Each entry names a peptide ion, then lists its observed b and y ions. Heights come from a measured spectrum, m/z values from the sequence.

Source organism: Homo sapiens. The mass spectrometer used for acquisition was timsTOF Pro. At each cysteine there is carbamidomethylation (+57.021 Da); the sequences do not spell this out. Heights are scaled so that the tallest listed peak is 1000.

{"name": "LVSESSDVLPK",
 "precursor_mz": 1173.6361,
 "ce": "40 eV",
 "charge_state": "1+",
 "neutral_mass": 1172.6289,
 "mz_values": [456.318, 718.325, 745.409, 817.394, 930.478],
 "intensity_values": [832, 602, 442, 717, 1000],
 "label": ["y4", "b7", "y7", "b8", "b9"]}

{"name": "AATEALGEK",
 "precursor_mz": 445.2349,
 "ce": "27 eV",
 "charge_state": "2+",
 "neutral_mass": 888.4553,
 "mz_values": [276.155, 333.177, 373.172, 446.261, 517.298, 646.341, 747.388, 818.425],
 "intensity_values": [1000, 670, 940, 900, 900, 840, 630, 670],
 "label": ["y2", "y3", "b4", "y4", "y5", "y6", "y7", "y8"]}

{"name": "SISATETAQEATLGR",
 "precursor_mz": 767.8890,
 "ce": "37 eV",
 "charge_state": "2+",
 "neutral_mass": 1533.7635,
 "mz_values": [345.224, 359.193, 446.272, 460.240, 517.309, 589.283, 646.352, 690.330, 761.368, 774.410, 845.448, 889.426, 946.495, 1018.469, 1075.538, 1089.506, 1176.585, 1190.554, 1247.623, 1334.655],
 "intensity_values": [794, 572, 330, 309, 510, 191, 526, 320, 309, 964, 660, 675, 938, 325, 1000, 62, 454, 283, 211, 345],
 "label": ["y3", "b4", "y4", "b5", "y5", "b6", "y6", "b7", "b8", "y7", "y8", "b9", "y9", "b10", "y10", "b11", "y11", "b12", "y12", "y13"]}

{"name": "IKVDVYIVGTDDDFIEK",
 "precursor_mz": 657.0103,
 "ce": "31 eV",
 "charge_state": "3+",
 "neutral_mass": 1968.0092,
 "mz_values": [278.179, 416.252, 456.282, 536.308, 555.350, 602.335, 651.335, 718.413, 766.362, 831.497, 864.422, 881.389, 930.566, 982.436, 987.587, 1039.458, 1138.526],
 "intensity_values": [62, 1000, 876, 497, 414, 365, 800, 710, 427, 924, 524, 883, 345, 593, 435, 545, 469],
 "label": ["b5(2+)", "b7(2+)", "b4", "y4", "b5", "b11(2+)", "y5", "b6", "y6", "b7", "y15(2+)", "y7", "b8", "y8", "b9", "y9", "y10"]}

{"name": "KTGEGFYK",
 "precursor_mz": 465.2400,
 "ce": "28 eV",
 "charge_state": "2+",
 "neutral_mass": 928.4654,
 "mz_values": [310.176, 457.245, 620.304, 643.309, 700.330, 783.367, 801.378],
 "intensity_values": [407, 531, 232, 254, 469, 299, 1000],
 "label": ["y2", "y3", "b6", "y5", "y6", "b7", "y7"]}

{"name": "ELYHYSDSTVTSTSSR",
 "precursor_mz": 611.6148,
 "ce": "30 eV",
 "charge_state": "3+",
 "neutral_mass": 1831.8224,
 "mz_values": [349.183, 369.193, 397.179, 450.231, 498.209, 537.263, 543.256, 564.262, 638.310, 648.791, 706.320, 714.323, 737.379, 793.352, 838.427, 908.378, 995.411, 1040.485, 1096.458, 1195.527, 1296.574],
 "intensity_values": [305, 98, 21, 155, 108, 394, 247, 71, 1000, 107, 120, 86, 280, 65, 172, 55, 71, 137, 112, 66, 85],
 "label": ["y3", "y7(2+)", "b6(2+)", "y4", "b8(2+)", "y5", "b4", "y11(2+)", "y6", "b11(2+)", "b5", "y13(2+)", "y7", "b6", "y8", "b7", "b8", "y10", "b9", "b10", "b11"]}

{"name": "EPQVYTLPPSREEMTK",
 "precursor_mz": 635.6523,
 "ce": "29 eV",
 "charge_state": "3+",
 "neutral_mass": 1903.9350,
 "mz_values": [355.161, 379.201, 489.240, 537.766, 617.293, 637.286, 644.832, 726.364, 775.898, 839.927, 1074.525],
 "intensity_values": [283, 352, 336, 453, 389, 522, 498, 1000, 482, 425, 376],
 "label": ["b3", "y3", "y8(2+)", "y9(2+)", "b5", "y5", "y11(2+)", "y12(2+)", "y13(2+)", "y14(2+)", "y9"]}

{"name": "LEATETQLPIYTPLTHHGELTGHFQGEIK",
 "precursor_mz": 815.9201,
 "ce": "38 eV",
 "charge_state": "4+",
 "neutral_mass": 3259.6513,
 "mz_values": [314.171, 361.198, 389.239, 446.261, 458.238, 544.261, 574.320, 645.309, 658.336, 726.865, 773.368, 795.395, 845.918, 858.447, 886.452, 915.468, 950.987, 1001.511, 1002.015, 1016.516, 1083.042, 1096.589, 1129.600, 1139.584, 1188.111, 1244.653, 1308.682],
 "intensity_values": [608, 668, 1000, 681, 145, 464, 500, 446, 603, 663, 139, 518, 603, 476, 843, 337, 187, 590, 217, 548, 892, 380, 133, 410, 614, 861, 693],
 "label": ["b3", "y6(2+)", "y3", "y4", "y8(2+)", "b5", "y5", "b6", "y12(2+)", "y13(2+)", "b7", "y14(2+)", "y15(2+)", "y7", "b8", "y8", "y17(2+)", "y18(2+)", "b18(2+)", "y9", "y19(2+)", "b10", "y10", "y20(2+)", "y21(2+)", "y22(2+)", "y23(2+)"]}

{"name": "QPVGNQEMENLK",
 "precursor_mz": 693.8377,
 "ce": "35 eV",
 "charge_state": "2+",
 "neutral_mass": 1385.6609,
 "mz_values": [325.187, 374.240, 503.282, 634.323, 753.353, 763.365, 884.393, 891.424, 1005.467, 1062.488, 1127.479, 1161.557, 1240.563],
 "intensity_values": [1000, 470, 565, 589, 155, 303, 589, 440, 54, 494, 268, 161, 310],
 "label": ["b3", "y3", "y4", "y5", "b7", "y6", "b8", "y7", "y8", "y9", "b10", "y10", "b11"]}

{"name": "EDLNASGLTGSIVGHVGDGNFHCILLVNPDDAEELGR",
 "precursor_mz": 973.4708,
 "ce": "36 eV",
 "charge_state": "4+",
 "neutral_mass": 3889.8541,
 "mz_values": [358.161, 472.204, 474.267, 501.230, 543.241, 558.252, 630.273, 664.328, 674.347, 687.294, 800.378, 857.427, 958.448, 1001.453, 1089.514, 1115.496, 1158.564, 1171.047, 1214.565, 1257.632, 1327.649, 1339.156, 1440.733],
 "intensity_values": [543, 618, 839, 1000, 645, 826, 429, 671, 450, 503, 624, 477, 792, 470, 557, 463, 557, 731, 201, 74, 255, 765, 282],
 "label": ["b3", "b4", "y4", "y9(2+)", "b5", "y10(2+)", "b6", "y12(2+)", "y6", "b7", "b8", "y15(2+)", "b10", "y9", "b22(2+)", "y10", "b12", "y21(2+)", "y11", "b13", "y12", "b26(2+)", "y13"]}

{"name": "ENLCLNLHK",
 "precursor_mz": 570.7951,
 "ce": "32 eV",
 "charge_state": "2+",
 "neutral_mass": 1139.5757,
 "mz_values": [244.093, 397.256, 511.299, 624.383, 744.334, 784.413, 897.497, 1011.540],
 "intensity_values": [731, 1000, 565, 954, 176, 602, 241, 83],
 "label": ["b2", "y3", "y4", "y5", "b6", "y6", "y7", "y8"]}

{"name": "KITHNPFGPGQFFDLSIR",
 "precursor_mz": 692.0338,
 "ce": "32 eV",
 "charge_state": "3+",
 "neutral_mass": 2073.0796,
 "mz_values": [242.186, 288.203, 297.672, 343.234, 346.198, 375.235, 375.711, 419.732, 448.243, 449.245, 480.293, 488.319, 496.769, 513.274, 525.280, 541.785, 589.309, 590.311, 594.336, 603.346, 618.822, 662.844, 691.389, 692.356, 736.378, 740.883, 750.414, 793.891, 797.904, 838.457, 850.433, 866.434, 893.949, 895.478, 897.483, 916.958, 950.491, 973.500, 992.531, 1025.542, 1049.553, 1082.563, 1177.611, 1179.616, 1236.637, 1324.680, 1383.706, 1480.758, 1594.801],
 "intensity_values": [78, 56, 54, 111, 47, 52, 56, 149, 186, 104, 186, 443, 132, 112, 195, 47, 402, 570, 405, 597, 272, 248, 83, 491, 49, 207, 1000, 56, 119, 402, 25, 72, 43, 729, 676, 40, 44, 65, 45, 161, 78, 215, 94, 140, 195, 46, 28, 11, 37],
 "label": ["b2", "y2", "b5(2+)", "b3", "b6(2+)", "y3", "y6(2+)", "b7(2+)", "b8(2+)", "y7(2+)", "b4", "y4", "b9(2+)", "y8(2+)", "b10(2+)", "y9(2+)", "b11(2+)", "y10(2+)", "b5", "y5", "y11(2+)", "b12(2+)", "b6", "y12(2+)", "b13(2+)", "y13(2+)", "y6", "b14(2+)", "y14(2+)", "b7", "b15(2+)", "y15(2+)", "b16(2+)", "b8", "y7", "y16(2+)", "b17(2+)", "y17(2+)", "b9", "y8", "b10", "y9", "b11", "y10", "y11", "b12", "y12", "y13", "y14"]}

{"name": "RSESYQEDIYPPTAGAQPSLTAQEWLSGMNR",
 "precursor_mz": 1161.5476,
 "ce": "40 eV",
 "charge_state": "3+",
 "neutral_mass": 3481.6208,
 "mz_values": [477.224, 564.256, 636.281, 863.419, 880.380, 894.939, 947.434, 995.406, 1096.019, 1106.544, 1108.491, 1120.520, 1188.076, 1191.557, 1246.090, 1271.554, 1310.612, 1403.651, 1503.709, 1589.774],
 "intensity_values": [814, 529, 990, 1000, 637, 755, 706, 461, 706, 559, 402, 608, 892, 726, 108, 343, 676, 637, 902, 216],
 "label": ["y4", "y5", "b10(2+)", "y7", "b7", "y16(2+)", "b17(2+)", "b8", "b20(2+)", "y21(2+)", "b9", "y9", "y22(2+)", "y10", "b23(2+)", "b10", "b24(2+)", "b25(2+)", "b27(2+)", "y14"]}